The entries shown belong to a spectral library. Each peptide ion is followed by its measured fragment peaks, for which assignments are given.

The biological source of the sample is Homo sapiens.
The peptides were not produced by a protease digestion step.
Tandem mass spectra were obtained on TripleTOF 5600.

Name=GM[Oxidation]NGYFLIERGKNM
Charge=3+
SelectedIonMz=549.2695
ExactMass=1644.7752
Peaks
110.067 279
110.074 155
124.038 187
124.047 184
136.080 202
188.033 193
188.039 193
231.093 268
233.163 130
239.146 154
239.158 154
257.186 161
257.195 271
257.204 156
264.104 134 <y2>
271.132 160
271.140 156
281.129 157
283.143 136
299.124 272
305.153 147
319.106 140 <b3>
331.090 146
331.098 146
335.120 166
347.128 161
527.923 130
527.934 134 <prec-CH4SO+++>
554.305 336 <y9++>
595.229 133
607.292 178
642.346 200
661.203 136
669.258 504
680.387 187
697.435 136
697.442 136
699.377 276
716.360 139 <y6-H2O>
717.391 139
721.875 139
728.306 130
734.342 202
734.360 326 <y6>
734.376 140
806.399 153
812.468 138
844.517 242
847.413 354
847.451 361 <y7>
847.465 344
847.475 147
866.478 144
939.480 150
943.481 169 <y8-NH3>
959.536 171
960.512 151
960.521 293 <y8>
960.539 387
960.557 256
960.591 133
1033.598 175
1090.553 157 <y9-NH3>
1097.546 310
1097.559 267
1097.577 477
1107.547 158
1107.571 321
1107.584 373
1107.595 537 <y9>
1107.612 158
1107.638 182
1117.566 216
1178.611 161
1178.643 161
1253.610 196 <y10-NH3>
1327.715 449 <y11>
1387.642 234
1425.683 215
1435.645 290
1441.631 265
1441.720 823 <y12>
1441.743 650
1441.767 250
1564.764 180
1581.800 181
1588.767 332 <y13>
1620.822 183
1645.743 999
1692.940 163
1749.848 309
1749.919 252
1763.841 253
1860.892 259
1877.889 375
1878.945 195
1964.995 169
2008.128 201
2079.989 621
2154.249 208
END
ID confidence: 0.99

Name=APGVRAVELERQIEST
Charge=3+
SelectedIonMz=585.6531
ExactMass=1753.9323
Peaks
171.076 159
189.088 89 <y2-H2O>
189.093 161
207.088 99
207.100 244 <y2>
207.107 119
219.129 99
239.117 91
239.137 91
245.116 124
257.194 127
257.203 201
259.095 92
282.109 147
300.120 109
319.107 113
403.215 116
413.184 78
519.163 79
537.250 82
549.967 80
573.632 103
573.640 229
573.657 121
618.342 187
627.297 82
660.877 106
674.904 115
690.899 150
696.407 215
696.414 150
696.427 84
696.434 163
709.401 155
710.396 216 <b13++>
710.418 240
725.419 191
739.398 152
739.418 109
739.435 129
760.917 328
760.936 330
774.904 288
774.914 401
774.922 733
774.934 999 <b14++>
774.943 978
774.955 264
780.415 168
780.431 168 <b8>
793.920 133
793.928 111 <y14++>
793.937 179
793.946 111
804.446 177
804.458 177
804.469 112
809.435 224 <b15-H2O++>
809.455 148
818.441 270 <b15++>
818.452 470
842.459 123 <y15++>
854.491 103
893.552 90 <b9>
903.477 77
949.488 77
956.534 80
967.534 77
993.556 80
1004.549 79 <b10-H2O>
1077.558 82
1103.600 77
1107.606 116
1169.645 274
1178.666 175 <b11>
1274.699 95 <y11>
1278.751 152
1306.609 131
1306.719 181 <b12>
1341.631 94
1391.777 230
1418.762 112
1419.768 128 <b13>
1477.841 323
1548.926 305
1635.856 271 <b15>
1683.893 138 <y15>
1717.927 150
1753.108 141
1753.799 287
1753.818 214
1753.852 592
1753.912 468
1753.941 294
1753.949 344
1785.978 116
1804.944 81
2151.113 192
2207.181 96
2238.169 425
END
ID confidence: 0.99

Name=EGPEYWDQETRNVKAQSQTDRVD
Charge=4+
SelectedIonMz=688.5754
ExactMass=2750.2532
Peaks
129.102 72
136.076 142 <Y immonium>
159.093 182 <W immonium>
199.105 238
201.131 67
227.097 370
227.105 442
266.108 228
266.115 165 <b3-H2O>
317.164 89
317.187 89
322.143 105
322.159 78
344.157 108 <internal QSQ>
367.157 82
367.164 82 <y6++>
389.211 340 <y3>
389.222 176
390.165 83 <internal PEY>
395.147 291
395.164 401 <b4-H2O>
397.189 70
512.216 150
558.229 103 <b5-H2O>
558.240 92
569.156 93
599.361 73
605.309 233 <y5>
612.274 73
637.552 104
642.055 199 <y21++++>
663.994 222 <y17+++>
664.007 159
716.331 85 <b18+++>
720.353 85
726.024 418 <y18+++>
726.033 257
726.042 300
726.069 75
744.338 85 <b12-H2O++>
745.364 70
780.386 531 <y19+++>
780.417 73
809.427 86 <y14++>
817.385 77
817.397 96
820.356 130
820.366 76
820.378 109 <y7>
820.387 305
820.398 217
820.416 163
843.404 73
856.468 69
930.430 114 <y8-H2O>
937.970 79 <y16++>
937.980 99
937.998 67
948.422 89
948.446 155 <y8>
948.455 112
948.472 146
971.523 78
995.479 78 <y17++>
995.490 113
995.501 113
995.511 68
995.523 168
1019.452 90
1019.467 113
1019.479 272 <y9>
1019.492 305
1019.504 327
1019.521 112
1147.593 150 <y10>
1147.602 81
1157.572 81
1209.576 120
1209.599 159
1856.949 146 <y16-H2O>
1873.914 310
1894.962 77
2061.959 175
2158.051 174 <y18-H2O>
2175.023 999
2175.043 92
2175.143 204
2176.080 291 <y18>
2338.101 324
2338.136 450
2339.207 125
2467.150 229
2467.201 192
2527.114 110
2546.239 158
2564.252 174
2564.276 161
2749.313 339
3117.576 218
4441.359 72
END
ID confidence: 0.99

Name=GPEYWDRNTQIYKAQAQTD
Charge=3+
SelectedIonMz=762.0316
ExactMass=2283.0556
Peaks
127.085 603 <a2>
129.103 430
134.039 202
136.077 230 <Y immonium>
155.082 999 <b2>
159.090 218 <W immonium>
195.107 200
200.102 234
200.109 186
201.133 135
217.081 324 <y2-H2O>
227.096 206
230.114 213
235.086 274
235.094 610 <y2>
256.126 278 <a3>
271.137 237 <internal AQA>
284.114 337
284.126 641 <b3>
345.135 124 <y3-H2O>
345.147 215
397.201 133
399.148 129
417.154 133
419.180 152
419.201 287
493.201 123
500.262 142 <internal RNTQ>
527.277 126
562.315 126
628.284 130
655.205 179
681.341 131
690.358 193
744.344 127 <y7-NH3>
776.405 121
801.354 208
801.365 219
801.390 245
836.402 136
862.407 155
886.483 293
924.432 160 <y8>
924.460 213
924.476 158
924.493 208
929.418 123
947.461 299
964.439 158
964.450 158
965.426 197
1018.431 164 <b8>
1026.012 315
1038.537 129
1049.535 230
1051.454 128
1053.388 148
1076.485 171
1077.542 174
1078.521 157
1078.535 273
1094.488 180
1111.465 132
1119.503 175 <b9>
1119.513 167
1160.565 139
1204.564 235
1206.647 137
1220.579 165
1229.566 213 <b10-H2O>
1247.553 301 <b10>
1332.624 171
1332.644 156 <a11>
1332.676 125
1342.620 156 <b11-H2O>
1343.603 174 <b11-NH3>
1360.609 139
1360.637 128 <b11>
1361.663 349
1361.702 183
1369.658 149
1369.721 182
1495.681 236
1495.686 133
1495.711 195 <a12>
1496.699 247 <a12 13C>
1523.709 254 <b12>
1523.739 371
1637.725 127
1705.770 233
1821.876 247
1837.886 204 <y15>
1838.951 135
1850.895 313 <b15>
1921.938 161 <b16>
2000.940 296 <y16>
2049.989 284 <b17>
2050.961 180 <b17 13C>
2267.090 279
2267.117 254
END
ID confidence: 0.99